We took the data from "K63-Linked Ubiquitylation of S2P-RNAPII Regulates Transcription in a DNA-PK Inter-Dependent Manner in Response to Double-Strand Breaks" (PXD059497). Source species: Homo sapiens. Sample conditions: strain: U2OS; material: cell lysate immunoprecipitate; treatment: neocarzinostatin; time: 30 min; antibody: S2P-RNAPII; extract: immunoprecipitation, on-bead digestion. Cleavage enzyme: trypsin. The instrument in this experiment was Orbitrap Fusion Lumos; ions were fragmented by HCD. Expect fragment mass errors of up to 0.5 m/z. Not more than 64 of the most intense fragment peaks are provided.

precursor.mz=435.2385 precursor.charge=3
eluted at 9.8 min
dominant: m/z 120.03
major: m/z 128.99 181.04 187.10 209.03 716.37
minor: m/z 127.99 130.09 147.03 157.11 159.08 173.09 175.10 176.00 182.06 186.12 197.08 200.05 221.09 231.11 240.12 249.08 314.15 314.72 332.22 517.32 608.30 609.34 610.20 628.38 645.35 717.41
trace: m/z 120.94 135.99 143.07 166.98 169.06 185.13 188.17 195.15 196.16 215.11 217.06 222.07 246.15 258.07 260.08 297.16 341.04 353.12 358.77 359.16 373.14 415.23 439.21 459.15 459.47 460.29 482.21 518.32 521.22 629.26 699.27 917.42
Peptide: EPFTIAQGKGQK, firm
Calculated mass: 1302.6932 Da; Mass error: +0.4 ppm; Explained intensity: 35%; Cleavages seen: 6 of 11; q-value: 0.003; Species: Homo sapiens; Measured neutral mass: 1302.694 Da; Order not fixed by the main ion series: E1-T4, G8-K9, G10-Q11
Annotated peaks:
mz,ion
147.03,y1
332.22,y3
517.32,y5
645.35,y6
716.37,y7
358.77,y7^2
415.23,y8^2
128.99,y1-H2O
258.07,y2-NH3
209.03,b2-H2O
120.03,imm(F)
518.32,y5+i
717.41,y7+i